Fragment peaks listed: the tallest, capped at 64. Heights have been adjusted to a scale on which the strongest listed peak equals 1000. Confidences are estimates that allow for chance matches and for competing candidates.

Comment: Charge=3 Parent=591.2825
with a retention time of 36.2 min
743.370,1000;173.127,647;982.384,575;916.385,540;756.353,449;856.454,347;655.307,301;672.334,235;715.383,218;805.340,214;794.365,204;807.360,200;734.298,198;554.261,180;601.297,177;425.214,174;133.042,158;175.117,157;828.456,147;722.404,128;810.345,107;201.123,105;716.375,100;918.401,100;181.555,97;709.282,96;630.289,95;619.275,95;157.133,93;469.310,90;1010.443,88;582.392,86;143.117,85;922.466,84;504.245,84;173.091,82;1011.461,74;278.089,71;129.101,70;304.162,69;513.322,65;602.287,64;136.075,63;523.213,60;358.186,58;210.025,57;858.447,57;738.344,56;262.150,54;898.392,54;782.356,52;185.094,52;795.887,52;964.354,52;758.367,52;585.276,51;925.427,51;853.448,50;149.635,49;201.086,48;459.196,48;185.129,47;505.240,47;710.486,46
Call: ITRDDAAIC[+57.0215]TTEYSR 0.99
Modifications: carbamidomethylation on C9
Molecular formula: C72H118N22O28S
Theoretical neutral mass: 1770.8207 Da
Matched intensity: 46%
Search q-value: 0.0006
Protein's organism: Homo sapiens
Neutral mass: 1770.826 Da
Order not fixed by the main ion series: I1-D5
Marked peaks:
y1	175.117
y2	262.150
y3	425.214
y4	554.261
y5	655.307
y6	756.353
y7	916.385
b5	601.297
b6	672.334
b7	743.370
b8	856.454
y6-H2O	738.344
y8-H2O	1011.461
a8	828.456
prec-H2O+++	585.276
internal-AI-CO	157.133
internal-AI	185.129
immonium C(cam)	133.042
immonium Y	136.075

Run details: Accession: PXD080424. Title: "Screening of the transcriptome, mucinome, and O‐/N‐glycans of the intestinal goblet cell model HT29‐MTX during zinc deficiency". The biological material was derived from Homo sapiens. Proteolysis: trypsin. The mass spectrometer used was Orbitrap Eclipse, with HCD as the fragmentation method.